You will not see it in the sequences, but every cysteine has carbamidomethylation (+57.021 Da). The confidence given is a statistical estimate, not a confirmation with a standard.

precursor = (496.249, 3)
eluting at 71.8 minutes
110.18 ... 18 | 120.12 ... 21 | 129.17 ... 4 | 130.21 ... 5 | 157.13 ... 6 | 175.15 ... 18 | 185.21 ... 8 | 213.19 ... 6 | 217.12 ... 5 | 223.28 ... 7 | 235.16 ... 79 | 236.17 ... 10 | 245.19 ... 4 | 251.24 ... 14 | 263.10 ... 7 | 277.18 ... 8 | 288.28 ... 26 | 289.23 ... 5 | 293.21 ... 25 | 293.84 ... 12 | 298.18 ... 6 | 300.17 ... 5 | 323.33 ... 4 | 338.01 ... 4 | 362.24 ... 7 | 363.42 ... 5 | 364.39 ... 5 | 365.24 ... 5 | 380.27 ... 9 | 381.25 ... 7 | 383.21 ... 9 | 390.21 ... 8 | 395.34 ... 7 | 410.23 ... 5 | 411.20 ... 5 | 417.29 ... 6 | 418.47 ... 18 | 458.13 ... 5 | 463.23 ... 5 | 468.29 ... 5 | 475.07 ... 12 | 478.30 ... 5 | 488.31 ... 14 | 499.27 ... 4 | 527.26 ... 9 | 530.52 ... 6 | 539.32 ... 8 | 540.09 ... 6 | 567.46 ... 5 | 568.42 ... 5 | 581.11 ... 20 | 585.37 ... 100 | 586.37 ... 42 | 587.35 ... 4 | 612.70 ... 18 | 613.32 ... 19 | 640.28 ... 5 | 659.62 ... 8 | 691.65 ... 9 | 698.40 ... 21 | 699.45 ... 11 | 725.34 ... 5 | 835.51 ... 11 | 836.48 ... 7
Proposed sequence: DFM(ox)ELHLPAELR
Confidence: 50%
Alternative assignments: DFM(ox)EIHLPAELR, probability 50%
Leucine and isoleucine cannot be told apart here.
Measured neutral mass: 1485.725 Da
Interpreted peaks under the best match:
mz,ion
585.37,y5
235.16,a2
586.37,y5 isotope
288.28,y2
293.21,y5^2
698.40,y6
120.12,F immonium
613.32,y10^2
418.47,y7^2
175.15,y1
110.18,H immonium
488.31,y4
475.07,y8^2
835.51,y7
699.45,y6 isotope
539.32,y9^2 or b4
836.48,y7 isotope
263.10,b2
395.34,b6^2
417.29,y3
157.13,y1-18
410.23,b3

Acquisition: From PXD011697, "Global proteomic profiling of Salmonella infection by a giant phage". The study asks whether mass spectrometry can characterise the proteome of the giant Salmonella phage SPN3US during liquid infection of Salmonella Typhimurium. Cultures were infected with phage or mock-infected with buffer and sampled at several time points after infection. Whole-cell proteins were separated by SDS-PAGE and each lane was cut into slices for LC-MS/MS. Experimental condition: organism: Salmonella enterica serovar Typhimurium; material: cells; medium: M9CA medium with glucose. Digested with trypsin. MS instrument: Orbitrap Fusion Lumos. The fragment scans are low resolution (about ±0.5 m/z).